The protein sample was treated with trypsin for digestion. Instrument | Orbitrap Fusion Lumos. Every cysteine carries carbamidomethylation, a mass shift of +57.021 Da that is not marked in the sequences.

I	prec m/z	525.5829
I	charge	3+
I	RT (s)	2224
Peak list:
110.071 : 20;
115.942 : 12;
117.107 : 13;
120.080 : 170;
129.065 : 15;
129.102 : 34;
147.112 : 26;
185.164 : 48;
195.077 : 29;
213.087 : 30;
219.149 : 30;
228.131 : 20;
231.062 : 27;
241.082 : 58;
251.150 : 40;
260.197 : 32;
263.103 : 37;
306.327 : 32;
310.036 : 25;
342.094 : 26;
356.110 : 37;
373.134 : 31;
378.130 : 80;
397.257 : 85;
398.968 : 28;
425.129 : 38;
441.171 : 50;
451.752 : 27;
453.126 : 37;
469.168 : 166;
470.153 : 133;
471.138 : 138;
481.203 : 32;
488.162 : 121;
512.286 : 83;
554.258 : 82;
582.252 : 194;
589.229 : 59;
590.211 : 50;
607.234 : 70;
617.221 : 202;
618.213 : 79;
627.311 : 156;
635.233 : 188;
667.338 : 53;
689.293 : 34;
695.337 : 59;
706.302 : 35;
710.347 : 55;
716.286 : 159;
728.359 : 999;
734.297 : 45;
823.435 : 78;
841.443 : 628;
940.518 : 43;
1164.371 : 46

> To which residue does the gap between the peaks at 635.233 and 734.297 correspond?
Observed difference: 99.064. Matching residue: valine (V). Residue mass: 99.068.

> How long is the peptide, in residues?
13 residues.

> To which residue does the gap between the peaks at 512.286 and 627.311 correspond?
They sit 115.025 apart, and that matches aspartate (D) (residue mass 115.027).

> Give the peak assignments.
147.112 (y1 +K), 260.197 (y2 +I), 397.257 (y3 +H), 512.286 (y4 +D), 627.311 (y5 +D), 728.359 (y6 +T), 841.443 (y7 +I), 940.518 (y8 +V), 373.134 (b3 +QED), 488.162 (b4 +D), 635.233 (b5 +F), 734.297 (b6 +V), 129.102 (y1-H2O), 710.347 (y6-H2O), 823.435 (y7-H2O), 241.082 (b2-NH3), 356.110 (b3-NH3), 470.153 (b4-H2O), 471.138 (b4-NH3), 617.221 (b5-H2O), 618.213 (b5-NH3), 716.286 (b6-H2O), 706.302 (b12-NH3++), 607.234 (a5), 231.062 (int(DD)), 251.150 (int(HI)), 263.103 (int(DF)), 378.130 (int(DDF)), 469.168 (int(TDDH)), 481.203 (int(DDHI)), 110.071 (imm(H)), 120.080 (imm(F))

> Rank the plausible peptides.
QEDDFVITDDHIK, probability 0.99

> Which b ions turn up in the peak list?
b3, b4, b5 and b6.

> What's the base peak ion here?
Assignment for m/z 728.359: y6, i.e. the last 6 residues (TDDHIK), charge 1+.

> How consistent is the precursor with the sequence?
m/z calculated: 525.5826. Resulting error: +0.5 ppm.

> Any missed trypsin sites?
The peptide contains none.